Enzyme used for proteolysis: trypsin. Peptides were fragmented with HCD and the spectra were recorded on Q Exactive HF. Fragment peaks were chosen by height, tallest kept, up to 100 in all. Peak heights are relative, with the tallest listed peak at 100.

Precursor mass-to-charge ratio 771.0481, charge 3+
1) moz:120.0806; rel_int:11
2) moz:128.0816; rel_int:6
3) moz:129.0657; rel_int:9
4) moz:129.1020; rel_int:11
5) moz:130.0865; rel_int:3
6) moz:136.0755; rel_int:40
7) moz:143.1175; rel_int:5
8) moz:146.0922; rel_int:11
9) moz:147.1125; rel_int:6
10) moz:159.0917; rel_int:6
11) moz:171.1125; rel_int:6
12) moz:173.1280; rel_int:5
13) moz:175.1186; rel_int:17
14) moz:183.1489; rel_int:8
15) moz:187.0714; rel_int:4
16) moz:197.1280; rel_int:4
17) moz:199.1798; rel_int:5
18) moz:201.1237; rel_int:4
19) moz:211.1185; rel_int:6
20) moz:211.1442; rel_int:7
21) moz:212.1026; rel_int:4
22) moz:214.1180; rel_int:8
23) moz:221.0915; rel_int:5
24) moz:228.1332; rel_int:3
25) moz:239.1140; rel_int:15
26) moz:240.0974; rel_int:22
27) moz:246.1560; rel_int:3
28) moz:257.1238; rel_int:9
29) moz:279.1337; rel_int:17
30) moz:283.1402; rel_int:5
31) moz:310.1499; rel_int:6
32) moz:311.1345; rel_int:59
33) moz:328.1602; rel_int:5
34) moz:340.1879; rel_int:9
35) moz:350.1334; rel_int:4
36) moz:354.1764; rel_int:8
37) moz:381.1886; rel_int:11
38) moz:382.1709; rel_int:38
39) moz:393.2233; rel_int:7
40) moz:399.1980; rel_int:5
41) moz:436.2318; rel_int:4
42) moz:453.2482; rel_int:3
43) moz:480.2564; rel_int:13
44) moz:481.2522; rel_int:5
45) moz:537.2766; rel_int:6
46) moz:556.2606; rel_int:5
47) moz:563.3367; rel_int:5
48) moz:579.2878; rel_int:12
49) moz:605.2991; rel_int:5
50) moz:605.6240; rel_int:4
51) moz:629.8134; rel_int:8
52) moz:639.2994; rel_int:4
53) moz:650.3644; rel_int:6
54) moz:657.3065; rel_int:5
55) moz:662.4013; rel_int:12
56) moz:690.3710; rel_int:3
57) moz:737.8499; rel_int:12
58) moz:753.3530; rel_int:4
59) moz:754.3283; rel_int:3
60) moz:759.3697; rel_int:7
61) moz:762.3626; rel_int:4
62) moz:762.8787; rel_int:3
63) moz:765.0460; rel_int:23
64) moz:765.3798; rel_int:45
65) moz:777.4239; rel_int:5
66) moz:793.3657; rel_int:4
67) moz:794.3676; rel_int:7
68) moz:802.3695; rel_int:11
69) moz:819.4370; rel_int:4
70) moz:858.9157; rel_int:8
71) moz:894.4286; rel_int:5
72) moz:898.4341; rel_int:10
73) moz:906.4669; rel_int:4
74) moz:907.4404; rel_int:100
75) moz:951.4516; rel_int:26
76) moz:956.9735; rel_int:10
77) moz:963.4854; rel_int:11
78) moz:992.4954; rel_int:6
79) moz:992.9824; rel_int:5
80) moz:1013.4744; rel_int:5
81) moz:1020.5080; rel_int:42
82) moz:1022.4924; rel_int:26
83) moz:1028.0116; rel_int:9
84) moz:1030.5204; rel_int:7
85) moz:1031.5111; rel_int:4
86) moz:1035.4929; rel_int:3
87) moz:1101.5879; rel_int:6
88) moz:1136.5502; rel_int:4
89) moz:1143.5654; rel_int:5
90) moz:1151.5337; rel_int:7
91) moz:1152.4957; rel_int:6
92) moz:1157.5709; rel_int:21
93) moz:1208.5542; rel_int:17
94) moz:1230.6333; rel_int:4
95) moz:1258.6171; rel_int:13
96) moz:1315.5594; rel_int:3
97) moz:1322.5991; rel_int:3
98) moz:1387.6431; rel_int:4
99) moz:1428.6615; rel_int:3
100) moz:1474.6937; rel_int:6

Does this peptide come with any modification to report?
No, none.

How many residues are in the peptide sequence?
22 residues in total.

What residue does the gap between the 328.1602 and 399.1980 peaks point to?
That is a gap of 71.0378, so it matches alanine (A) (residue mass 71.0371).

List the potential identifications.
QQAAVPLESETHGGEDVAVFAR
Confidence: 99%

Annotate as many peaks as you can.
907.4404 [y_17^2]; 311.1345 [b_3-17]; 765.3798 [parent-17^3]; 1020.5080 [y_10]; 382.1709 [b_4-17]; 951.4516 [b_19-17^2]; 765.0460 [parent-18^3]; 240.0974 [b_2-17]; 1157.5709 [y_11]; 175.1186 [y_1]; 239.1140 [b_2-18]; 480.2564 [b_5-18]; 1258.6171 [y_12]; 579.2878 [y_11^2]; 737.8499 [y_14^2]; 662.4013 [y_6]; 120.0806 [F immonium]; 963.4854 [y_9]; 381.1886 [b_4-18]; 802.3695 [y_15^2]; 956.9735 [y_18^2]; 898.4341 [y_17-18^2]; 257.1238 [b_2]; 1028.0116 [y_20^2]; 340.1879 [int. PLE]; 183.1489 [int. PL-28]; 858.9157 [y_16^2]; 629.8134 [y_12^2]; 393.2233 [y_3]; 211.1442 [int. PL]; 1474.6937 [y_14]; 310.1499 [b_3-18]; 171.1125 [int. AV]; 992.4954 [y_19^2]; 328.1602 [b_3]; 657.3065 [int. PLESET]; 399.1980 [b_4]; 556.2606 [int. PLESE]; 777.4239 [y_7]; 143.1175 [int. AV-28]; 187.0714 [int. GE]; 1136.5502 [b_11-18]; 906.4669 [y_8]; 197.1280 [int. VP]; 793.3657 [y_15-18^2]; 819.4370 [b_8-18]; 246.1560 [y_2]

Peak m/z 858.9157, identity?
mz=858.9157; ion=y_16^2; description=the last 16 residues (LESETHGGEDVAVFAR), charge 2+